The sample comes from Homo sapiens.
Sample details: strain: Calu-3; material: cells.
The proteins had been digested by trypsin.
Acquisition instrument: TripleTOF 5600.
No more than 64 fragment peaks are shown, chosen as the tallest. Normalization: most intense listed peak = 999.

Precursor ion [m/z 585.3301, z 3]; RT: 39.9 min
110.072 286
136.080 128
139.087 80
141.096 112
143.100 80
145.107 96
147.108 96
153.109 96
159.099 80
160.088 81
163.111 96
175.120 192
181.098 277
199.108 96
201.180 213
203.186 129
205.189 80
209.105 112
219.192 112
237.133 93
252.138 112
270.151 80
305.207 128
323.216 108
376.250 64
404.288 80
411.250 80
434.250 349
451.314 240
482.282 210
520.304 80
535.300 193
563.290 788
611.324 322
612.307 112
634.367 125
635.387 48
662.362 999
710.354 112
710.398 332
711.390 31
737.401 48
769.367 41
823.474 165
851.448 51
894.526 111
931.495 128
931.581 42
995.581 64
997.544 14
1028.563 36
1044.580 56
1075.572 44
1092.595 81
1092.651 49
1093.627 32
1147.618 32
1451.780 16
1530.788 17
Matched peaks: y1 (175.120), y3 (411.250), y4 (482.282), y5 (611.324), y6 (710.398), y7 (823.474), y8 (894.526), y9 (995.581), y10 (1092.595), b1 (434.250), b2 (563.290), b3 (662.362), b6 (931.495), b7 (1044.580), y10-NH3 (1075.572), a2 (535.300), a3 (634.367), internal PT-H2O (181.098), internal PT (199.108), internal AH (209.105), internal HV (237.133), imm. H (110.072)
Sequences that fit:
1. [+304.2054]-EEVPTALVEAHVR, probability 0.99
Mods: an iTRAQ 8-plex tag on the N-terminus | Chemical formula: C70[13C]7H128N21[15N]O24 | Monoisotopic mass: 1752.9677 Da | Precursor mass error: +0.4 ppm | Intensity explained: 63% | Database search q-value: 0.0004 | Taxon: Homo sapiens